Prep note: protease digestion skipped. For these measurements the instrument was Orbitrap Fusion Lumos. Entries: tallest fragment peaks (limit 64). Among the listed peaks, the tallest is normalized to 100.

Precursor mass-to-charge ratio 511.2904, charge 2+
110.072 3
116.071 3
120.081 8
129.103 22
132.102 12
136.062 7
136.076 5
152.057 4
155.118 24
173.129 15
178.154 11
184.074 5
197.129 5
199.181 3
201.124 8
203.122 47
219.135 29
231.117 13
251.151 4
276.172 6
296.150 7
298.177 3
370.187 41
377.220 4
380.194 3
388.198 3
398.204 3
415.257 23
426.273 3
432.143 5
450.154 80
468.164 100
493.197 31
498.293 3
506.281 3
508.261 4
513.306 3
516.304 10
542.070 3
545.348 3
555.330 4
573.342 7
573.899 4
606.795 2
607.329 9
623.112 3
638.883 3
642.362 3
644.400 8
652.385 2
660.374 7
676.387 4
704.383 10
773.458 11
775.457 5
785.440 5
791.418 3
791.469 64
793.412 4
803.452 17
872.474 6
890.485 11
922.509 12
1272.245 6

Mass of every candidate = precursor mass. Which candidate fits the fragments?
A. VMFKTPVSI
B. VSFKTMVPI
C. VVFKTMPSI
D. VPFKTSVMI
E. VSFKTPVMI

The answer is VMFKTPVSI, option A. Tally of matched b and y ions: 13 for A, 3 for B, 5 for C, 6 for D and 4 for E.

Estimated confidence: confident
Explained peaks: 791.469 y7, 203.122 a2, 219.135 y2, 415.257 y4, 803.452 b7, 231.117 b2, 922.509 y8, 132.102 y1, 773.458 y7-H2O, 890.485 b8, 704.383 b6, 516.304 y5, 607.329 b5, 120.081 imm F, 644.400 y6, 201.124 y2-H2O, 872.474 b8-H2O, 785.440 b7-H2O, 775.457 a7, 508.261 internal-MFKT, 676.387 a6, 377.220 internal-FKT, 506.281 b4, 498.293 y5-H2O, 426.273 internal-KTPV, 298.177 internal-TPV